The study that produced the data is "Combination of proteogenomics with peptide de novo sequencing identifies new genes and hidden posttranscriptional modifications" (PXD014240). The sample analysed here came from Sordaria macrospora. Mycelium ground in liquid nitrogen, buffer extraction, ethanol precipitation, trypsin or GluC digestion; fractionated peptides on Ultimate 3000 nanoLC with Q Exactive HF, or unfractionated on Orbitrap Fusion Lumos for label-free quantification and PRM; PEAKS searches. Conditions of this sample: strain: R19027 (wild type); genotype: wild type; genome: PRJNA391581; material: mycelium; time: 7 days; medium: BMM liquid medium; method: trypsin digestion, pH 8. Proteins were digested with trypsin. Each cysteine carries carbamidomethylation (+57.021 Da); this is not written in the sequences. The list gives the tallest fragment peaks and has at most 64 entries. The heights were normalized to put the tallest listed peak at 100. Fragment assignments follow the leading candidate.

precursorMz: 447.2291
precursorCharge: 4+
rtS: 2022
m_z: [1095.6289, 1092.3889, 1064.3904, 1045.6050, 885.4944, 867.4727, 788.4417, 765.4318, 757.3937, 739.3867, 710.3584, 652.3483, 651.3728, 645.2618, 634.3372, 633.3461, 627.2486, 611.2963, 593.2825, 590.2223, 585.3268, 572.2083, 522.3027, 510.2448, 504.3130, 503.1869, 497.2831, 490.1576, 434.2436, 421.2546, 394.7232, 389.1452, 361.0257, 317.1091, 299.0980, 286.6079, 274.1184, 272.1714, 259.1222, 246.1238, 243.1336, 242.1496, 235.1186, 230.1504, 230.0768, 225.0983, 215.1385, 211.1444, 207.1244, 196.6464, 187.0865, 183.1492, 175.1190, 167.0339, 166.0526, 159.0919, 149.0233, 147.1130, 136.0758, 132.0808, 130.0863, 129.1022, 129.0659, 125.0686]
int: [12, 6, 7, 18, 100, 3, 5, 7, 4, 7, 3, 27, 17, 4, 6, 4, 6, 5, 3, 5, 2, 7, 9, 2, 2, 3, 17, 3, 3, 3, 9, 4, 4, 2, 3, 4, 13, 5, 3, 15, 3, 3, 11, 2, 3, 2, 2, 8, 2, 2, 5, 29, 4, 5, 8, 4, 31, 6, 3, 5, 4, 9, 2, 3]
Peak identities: 129.1022 y1-H2O; 130.0863 y1-NH3; 147.1130 y1; 159.0919 immonium W; 183.1492 internal-PI-CO; 207.1244 internal-PH-CO; 211.1444 internal-PI; 230.0768 internal-DN; 230.1504 internal-TK; 235.1186 internal-PH; 246.1238 a2; 274.1184 b2; 299.0980 internal-DNS-H2O; 317.1091 internal-DNS; 389.1452 b3; 394.7232 y6^2+; 434.2436 y7-H2O^2+; 503.1869 b4; 504.3130 y4; 510.2448 internal-PHFQ; 572.2083 b5-H2O; 590.2223 b5; 611.2963 internal-PHFQT; 739.3867 internal-PHFQTK; 788.4417 y6; 885.4944 y7; 1095.6289 y9
Sequence: SWDNSTPIPHFQTKK (99%)
Formula: C81H120N22O24
Monoisotopic mass: 1784.8846 Da
Mass error: +1.5 ppm
Matched intensity: 54%
Backbone bonds with an ion: 9 of 14
From protein: NmrA-like domain-containing protein (SMACR_07756, A0A8S8ZQV8)
Neutral mass: 1784.887 Da